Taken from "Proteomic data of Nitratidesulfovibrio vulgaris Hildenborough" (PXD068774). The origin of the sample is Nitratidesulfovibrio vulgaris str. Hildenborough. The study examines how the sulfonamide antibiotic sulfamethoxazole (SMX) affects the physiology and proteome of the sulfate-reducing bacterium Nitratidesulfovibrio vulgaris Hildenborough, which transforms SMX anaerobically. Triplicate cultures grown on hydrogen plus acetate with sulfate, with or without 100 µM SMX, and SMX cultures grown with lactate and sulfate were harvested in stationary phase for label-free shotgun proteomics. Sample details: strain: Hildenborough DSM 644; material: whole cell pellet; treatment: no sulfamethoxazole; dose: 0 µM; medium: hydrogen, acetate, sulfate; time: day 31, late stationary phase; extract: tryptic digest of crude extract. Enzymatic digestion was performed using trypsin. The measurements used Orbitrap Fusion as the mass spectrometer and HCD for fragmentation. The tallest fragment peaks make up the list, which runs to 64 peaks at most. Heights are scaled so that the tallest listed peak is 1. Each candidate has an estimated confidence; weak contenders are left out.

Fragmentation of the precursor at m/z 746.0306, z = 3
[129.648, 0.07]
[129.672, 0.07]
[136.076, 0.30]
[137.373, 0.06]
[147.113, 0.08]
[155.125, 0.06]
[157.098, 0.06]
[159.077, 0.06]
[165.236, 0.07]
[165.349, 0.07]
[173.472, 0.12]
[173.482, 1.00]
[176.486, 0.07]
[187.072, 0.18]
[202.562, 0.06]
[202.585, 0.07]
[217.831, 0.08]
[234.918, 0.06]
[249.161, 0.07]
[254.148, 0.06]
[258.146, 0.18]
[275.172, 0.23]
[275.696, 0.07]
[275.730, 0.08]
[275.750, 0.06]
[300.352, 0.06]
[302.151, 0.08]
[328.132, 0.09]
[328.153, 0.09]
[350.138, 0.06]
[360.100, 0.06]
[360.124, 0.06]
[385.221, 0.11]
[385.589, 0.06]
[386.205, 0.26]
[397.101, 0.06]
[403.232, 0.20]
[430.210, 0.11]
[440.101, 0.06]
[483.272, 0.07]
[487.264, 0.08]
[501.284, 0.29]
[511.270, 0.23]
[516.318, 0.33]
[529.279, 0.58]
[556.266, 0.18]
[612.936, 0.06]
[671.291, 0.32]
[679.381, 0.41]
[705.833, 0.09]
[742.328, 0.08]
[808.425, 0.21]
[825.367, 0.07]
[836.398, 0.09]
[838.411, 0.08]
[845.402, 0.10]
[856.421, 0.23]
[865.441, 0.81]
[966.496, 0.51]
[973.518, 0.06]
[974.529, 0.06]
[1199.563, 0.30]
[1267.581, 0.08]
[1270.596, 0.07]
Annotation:
m/z 147.113: y(1)
m/z 275.172: y(2)
m/z 403.232: y(3)
m/z 516.318: y(4)
m/z 679.381: y(5)
m/z 808.425: y(6)
m/z 865.441: y(7)
m/z 966.496: y(8)
m/z 1267.581: y(11)
m/z 157.098: b(2)
m/z 529.279: b(6)
m/z 856.421: b(9)
m/z 1199.563: b(12)
m/z 1270.596: b(13)
m/z 258.146: y(2)-17
m/z 385.221: y(3)-18
m/z 386.205: y(3)-17
m/z 845.402: y(15)-18(2+)
m/z 511.270: b(6)-18
m/z 838.411: b(9)-18
m/z 501.284: a(6)
m/z 159.077: internal TG
m/z 187.072: internal DA
m/z 302.151: internal GPF
m/z 328.153: internal PTE
m/z 350.138: internal GEY
m/z 556.266: internal PTELD
m/z 671.291: internal PTELDD
m/z 136.076: imm(Y)
Match: VGAGPFPTELDDATGEYLQQK (prob. 0.99)
Modified residues: none
Elemental formula: C99H150N24O35
Theoretical neutral mass: 2235.0695 Da
Bond coverage: 13 of 20
Source protein: Adenylosuccinate synthetase (purA, Q725K9)
Protein positions: 275-295